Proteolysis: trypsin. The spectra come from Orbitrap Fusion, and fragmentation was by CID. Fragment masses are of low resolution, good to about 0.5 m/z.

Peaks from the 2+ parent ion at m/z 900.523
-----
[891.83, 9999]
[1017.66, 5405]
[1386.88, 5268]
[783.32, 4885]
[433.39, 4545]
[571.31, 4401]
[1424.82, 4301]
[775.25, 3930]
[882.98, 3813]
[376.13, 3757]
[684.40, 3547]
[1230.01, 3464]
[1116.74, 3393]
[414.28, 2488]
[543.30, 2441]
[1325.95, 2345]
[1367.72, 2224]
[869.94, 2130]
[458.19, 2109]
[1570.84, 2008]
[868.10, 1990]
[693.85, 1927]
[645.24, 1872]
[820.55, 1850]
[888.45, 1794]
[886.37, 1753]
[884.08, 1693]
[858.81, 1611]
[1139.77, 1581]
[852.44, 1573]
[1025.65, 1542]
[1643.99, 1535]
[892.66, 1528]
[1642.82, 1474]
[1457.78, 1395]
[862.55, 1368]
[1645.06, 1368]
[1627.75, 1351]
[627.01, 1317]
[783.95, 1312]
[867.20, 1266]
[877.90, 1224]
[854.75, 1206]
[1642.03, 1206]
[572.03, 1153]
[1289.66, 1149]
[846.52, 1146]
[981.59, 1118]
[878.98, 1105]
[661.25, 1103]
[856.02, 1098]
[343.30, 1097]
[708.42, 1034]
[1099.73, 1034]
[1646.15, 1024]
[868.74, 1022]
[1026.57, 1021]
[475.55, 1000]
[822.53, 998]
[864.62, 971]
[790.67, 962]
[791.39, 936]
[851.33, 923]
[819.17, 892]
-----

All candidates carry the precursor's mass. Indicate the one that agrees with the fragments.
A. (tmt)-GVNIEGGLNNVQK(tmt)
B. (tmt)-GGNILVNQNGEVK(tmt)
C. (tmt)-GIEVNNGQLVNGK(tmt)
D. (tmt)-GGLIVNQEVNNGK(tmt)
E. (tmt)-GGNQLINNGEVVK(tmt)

B, sequence (tmt)-GGNILVNQNGEVK(tmt).

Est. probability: 0.99
Explained peaks: 376.13 [y1], 458.19 [b3], 475.55 [y2], 543.30 [a4], 571.31 [b4], 661.25 [y4], 684.40 [b5], 775.25 [y5], 783.32 [b6], 886.37 [y6-NH3], 891.83 [prec-H2O++], 1017.66 [y7], 1025.65 [b8], 1026.57 [b8 13C], 1116.74 [y8], 1139.77 [b9], 1230.01 [y9], 1424.82 [b12]